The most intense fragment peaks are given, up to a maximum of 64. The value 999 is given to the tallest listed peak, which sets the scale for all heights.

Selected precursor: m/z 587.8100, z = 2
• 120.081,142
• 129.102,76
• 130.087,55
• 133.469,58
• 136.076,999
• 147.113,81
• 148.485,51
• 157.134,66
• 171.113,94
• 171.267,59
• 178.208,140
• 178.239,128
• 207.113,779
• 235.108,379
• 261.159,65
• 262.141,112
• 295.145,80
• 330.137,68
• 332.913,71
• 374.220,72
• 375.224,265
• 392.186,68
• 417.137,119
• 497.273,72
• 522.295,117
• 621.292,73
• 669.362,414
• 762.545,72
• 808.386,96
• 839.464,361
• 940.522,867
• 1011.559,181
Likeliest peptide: YATGIFFLDK (secure, 99%)
Mods: none; Precursor mass error: -1.3 ppm
Marked peaks: 147.113 is y1+, 262.141 is y2+, 375.224 is y3+, 522.295 is y4+, 669.362 is y5+, 839.464 is y7+, 940.522 is y8+, 1011.559 is y9+, 235.108 is b2+, 129.102 is y1-H2O+, 130.087 is y1-NH3+, 497.273 is y9-H2O++, 207.113 is a2+, 171.113 is internal GI, 261.159 is internal IF, 295.145 is internal FF, 120.081 is immonium F, 136.076 is immonium Y

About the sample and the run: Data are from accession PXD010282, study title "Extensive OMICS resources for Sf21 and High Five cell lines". Species listed for the study: Spodoptera frugiperda and Trichoplusia ni. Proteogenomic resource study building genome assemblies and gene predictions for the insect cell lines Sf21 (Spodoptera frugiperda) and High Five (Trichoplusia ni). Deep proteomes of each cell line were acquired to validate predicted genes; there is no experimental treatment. Experimental condition: strain: High Five; material: cells; extract: tryptic peptides, high pH reversed-phase prefractionated; method: MaxQuant Andromeda peak list, HCD FTMS. Peptides were generated by digestion with trypsin. Note that fragments of known charge are reported as if singly charged.